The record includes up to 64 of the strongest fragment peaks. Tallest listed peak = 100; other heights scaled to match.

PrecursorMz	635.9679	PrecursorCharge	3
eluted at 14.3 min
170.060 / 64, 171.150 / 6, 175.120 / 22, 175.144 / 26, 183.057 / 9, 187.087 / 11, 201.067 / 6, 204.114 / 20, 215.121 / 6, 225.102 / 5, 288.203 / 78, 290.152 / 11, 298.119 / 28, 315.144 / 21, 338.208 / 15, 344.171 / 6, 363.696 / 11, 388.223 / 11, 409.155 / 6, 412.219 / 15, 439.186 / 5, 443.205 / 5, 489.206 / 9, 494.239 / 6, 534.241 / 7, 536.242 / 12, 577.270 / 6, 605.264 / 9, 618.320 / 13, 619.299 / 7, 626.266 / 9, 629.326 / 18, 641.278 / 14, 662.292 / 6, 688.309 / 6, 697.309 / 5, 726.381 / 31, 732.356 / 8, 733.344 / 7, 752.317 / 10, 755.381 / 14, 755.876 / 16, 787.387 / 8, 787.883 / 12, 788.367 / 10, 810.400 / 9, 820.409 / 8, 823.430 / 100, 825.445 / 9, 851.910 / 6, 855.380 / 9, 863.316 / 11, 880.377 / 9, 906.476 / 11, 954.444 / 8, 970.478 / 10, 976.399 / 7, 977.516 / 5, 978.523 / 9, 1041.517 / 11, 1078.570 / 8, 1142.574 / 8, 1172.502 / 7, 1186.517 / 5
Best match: WQQPSHTAM[+15.9949]PPPEDLR 0.99
Modified residues: oxidation on M9; Formula: C83H124N24O26S; Precursor mass error: -1.1 ppm; Backbone bonds with an ion: 9 of 15; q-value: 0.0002; Stretches of unproven order: W1-Q2, P4-T7, P12-D14
Fragment ions:
170.060 / 64 [unknown], 171.150 / 6 [unknown], 175.120 / 22 [y1], 175.144 / 26 [unknown], 183.057 / 9 [unknown], 187.087 / 11 [unknown], 201.067 / 6 [unknown], 204.114 / 20 [unknown], 215.121 / 6 [unknown], 225.102 / 5 [unknown], 288.203 / 78 [y2], 290.152 / 11 [unknown], 298.119 / 28 [b2-NH3], 315.144 / 21 [b2], 338.208 / 15 [unknown], 344.171 / 6 [unknown], 363.696 / 11 [y6++], 388.223 / 11 [unknown], 409.155 / 6 [unknown], 412.219 / 15 [y7++], 439.186 / 5 [internal-PPED], 443.205 / 5 [b3], 489.206 / 9 [unknown], 494.239 / 6 [internal-PSHTA], 534.241 / 7 [unknown], 536.242 / 12 [unknown], 577.270 / 6 [unknown], 605.264 / 9 [unknown], 618.320 / 13 [unknown], 619.299 / 7 [unknown], 626.266 / 9 [unknown], 629.326 / 18 [y5], 641.278 / 14 [internal-PSHTAM[+15.9949]], 662.292 / 6 [unknown], 688.309 / 6 [unknown], 697.309 / 5 [unknown], 726.381 / 31 [y6], 732.356 / 8 [y13++], 733.344 / 7 [unknown], 752.317 / 10 [unknown], 755.381 / 14 [unknown], 755.876 / 16 [unknown], 787.387 / 8 [y14-H2O++], 787.883 / 12 [y14-NH3++], 788.367 / 10 [unknown], 810.400 / 9 [unknown], 820.409 / 8 [unknown], 823.430 / 100 [y7], 825.445 / 9 [unknown], 851.910 / 6 [y15-NH3++], 855.380 / 9 [unknown], 863.316 / 11 [unknown], 880.377 / 9 [unknown], 906.476 / 11 [y8-CH4SO], 954.444 / 8 [unknown], 970.478 / 10 [y8], 976.399 / 7 [unknown], 977.516 / 5 [unknown], 978.523 / 9 [unknown], 1041.517 / 11 [y9], 1078.570 / 8 [unknown], 1142.574 / 8 [unknown], 1172.502 / 7 [unknown], 1186.517 / 5 [unknown]

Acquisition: Sample organism: Mustela nigripes. Semen pellets lysed in RIPA buffer with protease/phosphatase inhibitors; S-Trap tryptic digestion; C18 nanoLC (60 min) on Orbitrap Exploris 480, data-dependent top-30 HCD acquisition; label-free quantification with MSFragger/IonQuant. Recorded for this sample: material: semen (pooled by diet group); method: C18 nanoLC 60 min, Orbitrap Exploris 480, data-dependent acquisition. For digestion, trypsin was used.